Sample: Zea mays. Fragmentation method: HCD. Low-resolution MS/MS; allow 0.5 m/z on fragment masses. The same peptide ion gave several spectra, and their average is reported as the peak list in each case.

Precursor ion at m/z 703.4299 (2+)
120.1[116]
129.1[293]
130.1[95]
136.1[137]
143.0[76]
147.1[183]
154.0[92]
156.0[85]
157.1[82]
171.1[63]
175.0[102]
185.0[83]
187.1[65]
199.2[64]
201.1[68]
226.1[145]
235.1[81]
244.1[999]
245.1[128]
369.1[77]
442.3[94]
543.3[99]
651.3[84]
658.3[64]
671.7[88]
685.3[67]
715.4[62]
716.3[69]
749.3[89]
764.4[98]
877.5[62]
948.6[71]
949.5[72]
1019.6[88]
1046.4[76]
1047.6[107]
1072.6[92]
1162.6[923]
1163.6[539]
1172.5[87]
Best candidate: RIVPGQLLAVDPK, very strong, 99%
Modifications: none; Molecular formula: C64H112N18O17
Interpreted peaks: 129.1 a1 or y1-H2O; 147.1 y1; 226.1 y2-H2O; 244.1 y2; 369.1 b3; 442.3 y8^2; 651.3 b6; 764.4 b7; 877.5 b8; 948.6 b9; 1019.6 y10-H2O; 1047.6 b10; 1162.6 b11; 1163.6 b11 iso1